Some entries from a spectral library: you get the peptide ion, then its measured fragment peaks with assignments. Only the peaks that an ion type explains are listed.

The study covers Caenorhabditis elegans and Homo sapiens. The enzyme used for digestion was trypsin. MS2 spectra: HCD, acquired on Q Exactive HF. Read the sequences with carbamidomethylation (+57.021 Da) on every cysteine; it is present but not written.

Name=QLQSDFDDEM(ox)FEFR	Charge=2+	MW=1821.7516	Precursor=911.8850
m/e        Rel. Int.  Ion
================================
175.119    899        y1
214.155    943        a2
224.139    634        b2-18
225.124    446        b2-17
242.151    712        b2
322.187    729        y2
352.200    265        b3-18
353.182    860        b3-17
370.208    306        b3
451.234    320        y3
598.295    312        y4
681.335    278        y5-64
1040.427   506        y8-64
1104.435   426        y8
1302.530   369        y10-64
1389.556   999        y11-64
1453.557   388        y11
1517.609   414        y12-64
How sure: firm, 99%

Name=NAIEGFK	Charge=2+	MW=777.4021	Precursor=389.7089
m/e        Rel. Int.  Ion
================================
84.082     296        imm. K-17
86.097     999        imm. L/I
87.056     226        a1
102.056    164        imm. E
120.081    167        imm. F
129.103    595        y1-18
130.087    497        y1-17
147.113    923        y1
158.093    484        a2
169.061    95         b2-17
186.088    187        b2
215.140    86         internal IE-28
243.134    139        internal IE
294.181    120        y2
300.155    72         internal IEG
351.203    313        y3
462.235    300        y4-18
480.245    340        y4
593.331    143        y5
How sure: firm, 99%

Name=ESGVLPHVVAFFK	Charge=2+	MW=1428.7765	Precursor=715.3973
m/e        Rel. Int.  Ion
================================
102.055    137        a1
110.072    299        imm. H
120.081    999        imm. F
129.103    632        y1-18
130.086    350        y1-17
143.118    113        internal VA-28
147.113    545        y1
171.113    120        internal VA
199.072    107        b2-18
217.082    98         b2
235.120    418        internal PH
244.130    172        internal SGV
256.093    202        b3-18
274.103    407        b3
294.181    245        y2
334.188    191        internal PHV
345.177    308        a4
355.161    204        b4-18
373.173    227        b4
424.246    241        y7^2
433.256    159        internal PHVV
441.246    101        y3
472.772    273        y8^2
504.296    207        internal PHVVA
512.286    172        y4
611.356    230        y5
651.364    216        internal PHVVAF
710.422    176        y6
847.485    121        y7
944.538    659        y8
How sure: firm, 99%

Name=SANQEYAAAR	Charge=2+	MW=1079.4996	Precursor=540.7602
m/e        Rel. Int.  Ion
================================
84.045     307        imm. E-18
87.056     693        imm. N
101.071    260        imm. Q
131.082    826        a2
136.076    319        imm. Y
158.092    255        y1-17
159.077    691        b2
175.119    999        y1
317.193    268        y3
388.231    646        y4
551.293    995        y5
680.339    900        y6
808.394    312        y7
922.436    266        y8
How sure: firm, 99%